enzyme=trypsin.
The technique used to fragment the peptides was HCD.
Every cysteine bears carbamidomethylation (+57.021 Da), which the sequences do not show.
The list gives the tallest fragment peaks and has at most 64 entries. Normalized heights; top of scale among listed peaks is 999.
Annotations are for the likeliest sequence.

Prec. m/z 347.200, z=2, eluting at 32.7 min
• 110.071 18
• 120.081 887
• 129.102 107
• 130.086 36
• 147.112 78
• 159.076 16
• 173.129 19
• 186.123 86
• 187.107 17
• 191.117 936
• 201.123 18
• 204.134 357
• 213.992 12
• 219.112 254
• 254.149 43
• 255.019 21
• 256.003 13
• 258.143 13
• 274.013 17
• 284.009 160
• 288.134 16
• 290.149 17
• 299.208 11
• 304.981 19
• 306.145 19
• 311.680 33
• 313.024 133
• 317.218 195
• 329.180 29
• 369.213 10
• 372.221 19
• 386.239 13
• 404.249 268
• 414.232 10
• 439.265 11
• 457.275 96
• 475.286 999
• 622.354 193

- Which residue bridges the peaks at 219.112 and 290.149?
  The difference is 71.037, which corresponds to alanine (A), residue mass 71.037.

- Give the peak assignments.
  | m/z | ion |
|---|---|
| 120.081 | imm(F) |
| 129.102 | y1-H2O |
| 130.086 | y1-NH3 |
| 147.112 | y1 |
| 159.076 | AS internal |
| 173.129 | SL-CO internal |
| 186.123 | y2-H2O |
| 187.107 | y2-NH3 |
| 191.117 | a2 |
| 201.123 | SL internal |
| 204.134 | y2 |
| 219.112 | b2 |
| 258.143 | SLG internal |
| 288.134 | FAS-H2O internal |
| 290.149 | b3 |
| 299.208 | y3-H2O |
| 306.145 | FAS internal |
| 311.680 | y6++ |
| 317.218 | y3 |
| 329.180 | ASLG internal |
| 386.239 | y4-H2O |
| 404.249 | y4 |
| 457.275 | y5-H2O |
| 475.286 | y5 |
| 622.354 | y6 |

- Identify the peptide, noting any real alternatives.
  AFASLGK
Posterior probability: 99%